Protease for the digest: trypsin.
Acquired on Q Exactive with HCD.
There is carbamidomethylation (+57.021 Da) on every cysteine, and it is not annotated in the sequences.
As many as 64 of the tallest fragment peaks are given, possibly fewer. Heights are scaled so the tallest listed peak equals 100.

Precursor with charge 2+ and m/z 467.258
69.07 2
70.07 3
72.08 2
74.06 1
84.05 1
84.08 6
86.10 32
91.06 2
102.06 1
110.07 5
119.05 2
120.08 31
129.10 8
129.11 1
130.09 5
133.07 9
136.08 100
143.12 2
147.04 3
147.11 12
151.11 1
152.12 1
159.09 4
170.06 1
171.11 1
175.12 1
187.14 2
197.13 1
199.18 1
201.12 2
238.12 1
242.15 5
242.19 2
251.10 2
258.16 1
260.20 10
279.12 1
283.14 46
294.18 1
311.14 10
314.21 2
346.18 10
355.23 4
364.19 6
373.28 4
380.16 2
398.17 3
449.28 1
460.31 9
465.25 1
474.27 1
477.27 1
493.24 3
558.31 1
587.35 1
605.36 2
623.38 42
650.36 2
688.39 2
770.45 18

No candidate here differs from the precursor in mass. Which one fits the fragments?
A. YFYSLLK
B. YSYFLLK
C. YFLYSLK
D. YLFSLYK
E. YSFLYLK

The answer is A, YFYSLLK.

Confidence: 0.99
What each peak is:
84.08 → imm K-NH3
86.10 → imm L/I
120.08 → imm F
129.10 → y1-H2O
130.09 → y1-NH3
136.08 → imm Y
147.11 → y1
201.12 → SL internal
242.19 → y2-H2O
251.10 → YS internal
260.20 → y2
283.14 → a2
311.14 → b2
314.21 → SLL internal
346.18 → YSL-H2O internal
364.19 → YSL internal
373.28 → y3
380.16 → FYS-H2O internal
398.17 → FYS internal
460.31 → y4
477.27 → YSLL internal
605.36 → y5-H2O
623.38 → y5
770.45 → y6